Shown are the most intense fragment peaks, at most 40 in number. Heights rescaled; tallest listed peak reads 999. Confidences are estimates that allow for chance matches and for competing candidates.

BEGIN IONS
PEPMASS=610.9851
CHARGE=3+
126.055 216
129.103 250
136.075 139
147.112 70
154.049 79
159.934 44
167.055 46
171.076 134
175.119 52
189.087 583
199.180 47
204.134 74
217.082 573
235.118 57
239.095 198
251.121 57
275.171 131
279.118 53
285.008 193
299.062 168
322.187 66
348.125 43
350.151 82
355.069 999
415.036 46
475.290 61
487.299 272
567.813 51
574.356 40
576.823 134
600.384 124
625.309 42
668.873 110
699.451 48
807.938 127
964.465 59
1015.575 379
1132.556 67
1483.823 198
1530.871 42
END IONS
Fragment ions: y1 = 147.112; y2 = 204.134; y3 = 275.171; y5 = 475.290; y6 = 574.356; y11 = 1015.575; y12^2 = 576.823; y15 = 1483.823; y16^2 = 807.938; b2 = 217.082; b3 = 348.125; y1-H2O = 129.103; y12-H2O^2 = 567.813; a2 = 189.087; HP internal = 235.118; MF-CO internal = 251.121; MF internal = 279.118; AIH internal = 322.187; MFA internal = 350.151
Candidate sequences:
  SEMFAIHPTSGVVTVAGK [99%]
Mass error: -0.6 ppm | Taxon: Homo sapiens

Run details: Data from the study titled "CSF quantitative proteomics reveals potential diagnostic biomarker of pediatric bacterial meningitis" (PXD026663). The sample is from Homo sapiens. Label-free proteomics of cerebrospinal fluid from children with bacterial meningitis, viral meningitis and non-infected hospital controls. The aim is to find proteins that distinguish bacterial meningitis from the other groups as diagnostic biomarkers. Digestion of the proteins employed trypsin. Instrument of acquisition: Q Exactive. The software merged each recognised isotope cluster into one peak at charge 1.